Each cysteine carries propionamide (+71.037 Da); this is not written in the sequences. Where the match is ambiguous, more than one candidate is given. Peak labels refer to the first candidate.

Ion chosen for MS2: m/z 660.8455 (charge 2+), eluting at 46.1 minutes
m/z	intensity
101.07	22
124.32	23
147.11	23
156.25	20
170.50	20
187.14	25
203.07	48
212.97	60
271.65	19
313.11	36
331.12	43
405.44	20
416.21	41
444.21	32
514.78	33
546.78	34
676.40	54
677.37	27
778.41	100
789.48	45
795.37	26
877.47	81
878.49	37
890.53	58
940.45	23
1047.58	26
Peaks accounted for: {"147.11": "y1 +K", "677.37": "y6", "778.41": "y7 +T", "877.47": "y8 +V", "1047.58": "y10 +GL", "203.07": "b2 +SD", "331.12": "b4 +AG", "444.21": "b5 +L", "313.11": "b4-H2O", "416.21": "a5"}
Peptide: SDAGLVTCGSVLK
Chance of being right: 99%
Calculated mass: 1319.6755 Da; Error: +0.7 ppm; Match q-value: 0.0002; Protein's organism: Bos taurus; Measured neutral mass: 1319.676 Da; Order not shown by the fragments: S1-D2, C8-L12

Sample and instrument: Material from Bos taurus was analysed. Recorded for this sample: strain: German Holstein; material: kidney cortex and medulla; medium: total mixed ration, 15% crude protein. Proteins were subjected to digestion with trypsin. Analysis was carried out on Q Exactive HF.